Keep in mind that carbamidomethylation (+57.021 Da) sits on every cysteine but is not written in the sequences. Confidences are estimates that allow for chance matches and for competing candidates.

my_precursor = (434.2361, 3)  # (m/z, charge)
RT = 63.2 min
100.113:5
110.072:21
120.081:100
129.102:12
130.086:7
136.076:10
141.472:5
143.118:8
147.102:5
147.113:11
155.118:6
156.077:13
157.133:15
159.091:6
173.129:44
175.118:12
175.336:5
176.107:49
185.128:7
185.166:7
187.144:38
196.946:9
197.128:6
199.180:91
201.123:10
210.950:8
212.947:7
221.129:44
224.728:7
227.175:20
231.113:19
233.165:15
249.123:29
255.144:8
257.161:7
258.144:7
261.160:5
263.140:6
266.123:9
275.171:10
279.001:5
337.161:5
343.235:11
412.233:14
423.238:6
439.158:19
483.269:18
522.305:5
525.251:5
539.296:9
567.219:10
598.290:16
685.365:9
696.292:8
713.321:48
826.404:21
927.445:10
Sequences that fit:
1. IIFTIN[+0.9840]DAHQK (confident)
Mass error: +3.2 ppm | Explained intensity: 61% | Bonds covered: 9 of 10 | Neutral mass: 1299.686 Da | Order taken from the database: none
Peak annotations: 147.113: y(1); 275.171: y(2); 412.233: y(3); 483.269: y(4); 598.290: y(5); 713.321: y(6); 826.404: y(7); 927.445: y(8); 227.175: b(2); 129.102: y(1)-H2O; 130.086: y(1)-NH3; 257.161: y(2)-H2O; 258.144: y(2)-NH3; 696.292: y(6)-NH3; 199.180: a(2); 221.129: int. FT-CO; 231.113: int. FT-H2O; 233.165: int. IF-CO; 249.123: int. FT; 261.160: int. IF; 266.123: int. HQ; 337.161: int. AHQ; 439.158: int. N[+0.9840]DAH; 110.072: immonium H; 120.081: immonium F

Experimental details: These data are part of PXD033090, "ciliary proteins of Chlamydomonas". Species sampled: Chlamydomonas reinhardtii. Recorded for this sample: strain: 21gr (CC-1690, mt+); genotype: wild type; material: cilia. The proteins had been digested by trypsin. Spectra from Q Exactive HF, fragmentation method HCD.